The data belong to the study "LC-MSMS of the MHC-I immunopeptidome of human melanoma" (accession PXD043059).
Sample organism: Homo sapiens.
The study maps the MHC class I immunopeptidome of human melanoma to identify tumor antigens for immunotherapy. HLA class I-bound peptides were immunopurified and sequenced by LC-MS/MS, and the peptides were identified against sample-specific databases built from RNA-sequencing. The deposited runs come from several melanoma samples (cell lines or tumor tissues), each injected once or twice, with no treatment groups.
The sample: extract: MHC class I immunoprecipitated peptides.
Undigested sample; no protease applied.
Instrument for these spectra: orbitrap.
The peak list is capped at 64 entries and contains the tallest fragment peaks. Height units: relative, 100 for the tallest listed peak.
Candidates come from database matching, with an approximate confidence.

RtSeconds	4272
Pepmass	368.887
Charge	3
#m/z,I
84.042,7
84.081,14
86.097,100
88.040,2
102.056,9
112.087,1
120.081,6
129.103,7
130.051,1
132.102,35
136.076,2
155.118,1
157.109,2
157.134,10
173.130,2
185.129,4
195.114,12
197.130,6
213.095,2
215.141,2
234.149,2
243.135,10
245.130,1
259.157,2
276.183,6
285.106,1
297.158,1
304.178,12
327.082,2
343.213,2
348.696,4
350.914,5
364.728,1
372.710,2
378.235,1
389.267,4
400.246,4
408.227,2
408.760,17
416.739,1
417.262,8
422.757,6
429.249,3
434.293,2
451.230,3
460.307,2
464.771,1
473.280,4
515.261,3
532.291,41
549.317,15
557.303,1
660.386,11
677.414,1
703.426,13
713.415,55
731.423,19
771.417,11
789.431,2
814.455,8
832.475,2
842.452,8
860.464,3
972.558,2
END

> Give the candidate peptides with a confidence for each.
RFLDKALEL
ID confidence: 0.99

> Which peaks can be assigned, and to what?
y1+ = 132.102 | b2+ = 304.178 | b3+ = 417.262 | b4+ = 532.291 | b5+ = 660.386 | b6+ = 731.423 | b7++ = 422.757 | y2-H2O+ = 243.135 | b4-NH3+ = 515.261 | b6-H2O+ = 713.415 | a2+ = 276.183 | a3+ = 389.267 | a6+ = 703.426 | AL-CO internal = 157.134 | AL internal = 185.129 | immonium K-NH3 = 84.081 | immonium L/I = 86.097 | immonium D = 88.040 | immonium E = 102.056 | immonium R-NH3 = 112.087 | immonium F = 120.081

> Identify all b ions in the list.
b2, b3, b4, b5, b6 and b7.

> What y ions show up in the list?
y1.

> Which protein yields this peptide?
Phosphoserine aminotransferase (PSAT1, Q9Y617), residues 319 to 327.